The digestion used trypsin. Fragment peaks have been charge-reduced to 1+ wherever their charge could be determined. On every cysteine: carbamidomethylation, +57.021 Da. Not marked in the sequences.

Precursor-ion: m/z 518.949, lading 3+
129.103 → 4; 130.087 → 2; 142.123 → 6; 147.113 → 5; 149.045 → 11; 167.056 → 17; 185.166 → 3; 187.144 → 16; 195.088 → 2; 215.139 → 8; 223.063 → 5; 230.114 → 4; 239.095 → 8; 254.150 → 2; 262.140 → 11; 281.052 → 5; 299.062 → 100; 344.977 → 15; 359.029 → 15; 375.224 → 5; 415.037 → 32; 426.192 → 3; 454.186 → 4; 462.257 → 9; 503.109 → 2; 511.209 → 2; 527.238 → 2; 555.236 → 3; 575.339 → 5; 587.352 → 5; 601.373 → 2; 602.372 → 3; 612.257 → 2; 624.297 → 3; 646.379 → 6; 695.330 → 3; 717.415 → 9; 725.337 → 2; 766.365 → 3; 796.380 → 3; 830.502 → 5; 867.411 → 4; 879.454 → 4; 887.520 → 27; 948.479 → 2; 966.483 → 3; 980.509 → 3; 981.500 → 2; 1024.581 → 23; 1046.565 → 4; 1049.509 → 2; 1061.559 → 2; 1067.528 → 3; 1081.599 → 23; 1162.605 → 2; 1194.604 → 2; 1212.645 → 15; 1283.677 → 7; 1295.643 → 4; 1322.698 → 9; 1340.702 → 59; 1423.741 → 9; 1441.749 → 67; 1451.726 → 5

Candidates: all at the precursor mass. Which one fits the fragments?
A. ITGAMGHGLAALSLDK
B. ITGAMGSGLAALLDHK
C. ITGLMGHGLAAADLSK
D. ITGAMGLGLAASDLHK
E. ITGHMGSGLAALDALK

Option A.

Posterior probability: 99%
Peaks accounted for: 129.103 (y1-H2O) | 130.087 (y1-NH3) | 147.113 (y1) | 187.144 (a2) | 195.088 (internal GH) | 215.139 (b2) | 230.114 (internal TGA) | 254.150 (b3-H2O) | 262.140 (y2) | 375.224 (y3) | 462.257 (y4) | 575.339 (y5) | 646.379 (y6) | 717.415 (y7) | 725.337 (b8) | 830.502 (y8) | 887.520 (y9) | 980.509 (b11) | 1024.581 (y10) | 1081.599 (y11) | 1162.605 (b13-H2O) | 1212.645 (y12) | 1283.677 (y13) | 1322.698 (y14-H2O) | 1340.702 (y14) | 1423.741 (y15-H2O) | 1441.749 (y15)